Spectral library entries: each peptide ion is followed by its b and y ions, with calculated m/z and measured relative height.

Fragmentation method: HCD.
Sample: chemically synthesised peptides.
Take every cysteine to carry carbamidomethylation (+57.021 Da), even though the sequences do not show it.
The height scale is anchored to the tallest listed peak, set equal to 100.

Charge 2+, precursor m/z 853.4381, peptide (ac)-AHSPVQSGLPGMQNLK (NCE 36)
```
m=1455.762 i=3 <y14>
m=1368.730 i=12 <y13>
m=1271.678 i=2 <y12>
m=1204.578 i=2 <b12>
m=1172.609 i=3 <y11>
m=1073.537 i=4 <b11>
m=1044.551 i=9 <y10>
m=957.519 i=5 <y9>
m=919.463 i=15 <b9>
m=900.497 i=4 <y8>
m=806.379 i=11 <b8>
m=787.413 i=80 <y7>
m=749.358 i=3 <b7>
m=690.360 i=5 <y6>
m=662.326 i=7 <b6>
m=633.339 i=4 <y5>
m=534.267 i=10 <b5>
m=502.298 i=8 <y4>
m=435.199 i=5 <b4>
m=374.240 i=14 <y3>
m=338.146 i=73 <b3>
m=260.197 i=8 <y2>
m=251.114 i=100 <b2>
m=147.113 i=10 <y1>
```

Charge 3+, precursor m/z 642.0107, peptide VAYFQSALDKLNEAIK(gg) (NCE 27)
```
m=1550.785 i=1 <b14>
m=1315.722 i=7 <y11>
m=1236.662 i=1 <b11>
m=1228.690 i=3 <y10>
m=1157.652 i=5 <y9>
m=1044.568 i=6 <y8>
m=995.483 i=1 <b9>
m=929.541 i=4 <y7>
m=912.978 i=25 <y15 2+>
m=880.456 i=2 <b8>
m=877.460 i=48 <y14 2+>
m=801.446 i=3 <y6>
m=795.928 i=25 <y13 2+>
m=775.896 i=4 <b14 2+>
m=740.378 i=5 <b13 2+>
m=722.394 i=19 <y12 2+>
m=696.335 i=2 <b6>
m=688.362 i=5 <y5>
m=675.856 i=1 <b12 2+>
m=658.364 i=13 <y11 2+>
m=614.848 i=3 <y10 2+>
m=609.303 i=6 <b5>
m=574.320 i=5 <y4>
m=522.788 i=1 <y8 2+>
m=481.245 i=3 <b4>
m=445.277 i=11 <y3>
m=374.240 i=31 <y2>
m=334.176 i=18 <b3>
m=261.156 i=100 <y1>
m=171.113 i=42 <b2>
```

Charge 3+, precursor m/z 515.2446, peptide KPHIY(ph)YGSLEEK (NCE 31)
```
m=1181.513 i=12 <y9>
m=1068.429 i=36 <y8>
m=1026.444 i=14 <b8>
m=939.412 i=8 <b7>
m=825.399 i=49 <y7>
m=719.328 i=28 <b5>
m=708.316 i=94 <y11 2+>
m=699.310 i=18 <b11 2+>
m=662.336 i=100 <y6>
m=659.789 i=55 <y10 2+>
m=605.314 i=34 <y5>
m=591.260 i=17 <y9 2+>
m=570.268 i=4 <b9 2+>
m=518.282 i=31 <y4>
m=513.726 i=18 <b8 2+>
m=476.298 i=18 <b4>
m=470.210 i=11 <b7 2+>
m=441.699 i=4 <b6 2+>
m=413.203 i=4 <y7 2+>
m=405.198 i=22 <y3>
m=363.214 i=32 <b3>
m=360.167 i=34 <b5 2+>
m=303.161 i=7 <y5 2+>
m=276.155 i=37 <y2>
m=259.645 i=3 <y4 2+>
m=226.155 i=47 <b2>
m=147.113 i=28 <y1>
```

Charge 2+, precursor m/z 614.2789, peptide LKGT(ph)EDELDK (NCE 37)
```
m=1081.445 i=5 <b9>
m=986.371 i=24 <y8>
m=966.418 i=8 <b8>
m=853.334 i=20 <b7>
m=748.336 i=45 <y6>
m=724.291 i=19 <b6>
m=619.293 i=39 <y5>
m=609.264 i=15 <b5>
m=557.737 i=52 <y9 2+>
m=541.226 i=4 <b9 2+>
m=504.266 i=45 <y4>
m=480.222 i=6 <b4>
m=375.224 i=50 <y3>
m=299.208 i=14 <b3>
m=262.140 i=100 <y2>
m=242.186 i=40 <b2>
m=147.113 i=74 <y1>
```